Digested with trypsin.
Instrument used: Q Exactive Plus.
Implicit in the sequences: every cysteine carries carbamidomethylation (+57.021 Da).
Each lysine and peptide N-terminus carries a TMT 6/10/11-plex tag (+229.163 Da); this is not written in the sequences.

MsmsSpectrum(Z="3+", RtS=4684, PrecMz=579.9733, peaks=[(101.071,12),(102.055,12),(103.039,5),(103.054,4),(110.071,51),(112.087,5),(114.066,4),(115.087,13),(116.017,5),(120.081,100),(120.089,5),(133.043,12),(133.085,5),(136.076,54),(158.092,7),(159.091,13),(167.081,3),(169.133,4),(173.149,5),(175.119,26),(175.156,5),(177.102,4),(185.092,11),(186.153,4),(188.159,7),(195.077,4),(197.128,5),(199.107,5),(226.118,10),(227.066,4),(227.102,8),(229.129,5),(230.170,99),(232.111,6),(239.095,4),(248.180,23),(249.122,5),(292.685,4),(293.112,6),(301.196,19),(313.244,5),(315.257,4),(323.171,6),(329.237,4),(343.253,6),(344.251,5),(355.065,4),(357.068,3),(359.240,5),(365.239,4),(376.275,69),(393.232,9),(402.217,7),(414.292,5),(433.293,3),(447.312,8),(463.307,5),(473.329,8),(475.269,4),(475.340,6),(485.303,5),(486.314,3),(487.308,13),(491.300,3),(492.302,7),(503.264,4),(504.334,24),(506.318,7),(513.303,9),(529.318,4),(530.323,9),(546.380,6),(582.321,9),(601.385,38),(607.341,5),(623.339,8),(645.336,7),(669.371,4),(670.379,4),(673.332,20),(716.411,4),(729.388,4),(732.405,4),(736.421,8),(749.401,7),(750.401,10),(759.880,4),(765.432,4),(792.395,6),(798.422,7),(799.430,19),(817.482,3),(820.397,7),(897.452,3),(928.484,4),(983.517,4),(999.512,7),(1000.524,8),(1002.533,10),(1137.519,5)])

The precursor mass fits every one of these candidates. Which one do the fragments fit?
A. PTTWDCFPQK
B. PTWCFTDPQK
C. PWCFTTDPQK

Option: C; peptide: PWCFTTDPQK. Tally of matched b and y ions: 6 for A, 6 for B and 9 for C.

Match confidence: near certain
Fragment assignments:
376.275,y1+
504.334,y2+
601.385,y3+
301.196,y3++
716.411,y4+
513.303,b2+
673.332,b3+
820.397,b4+
1137.519,b7+
487.308,y2-NH3+
292.685,y3-NH3++
485.303,a2+
645.336,a3+
101.071,imm(Q)
120.081,imm(F)
133.043,imm(C(cam))
159.091,imm(W)
230.170,cleaved tag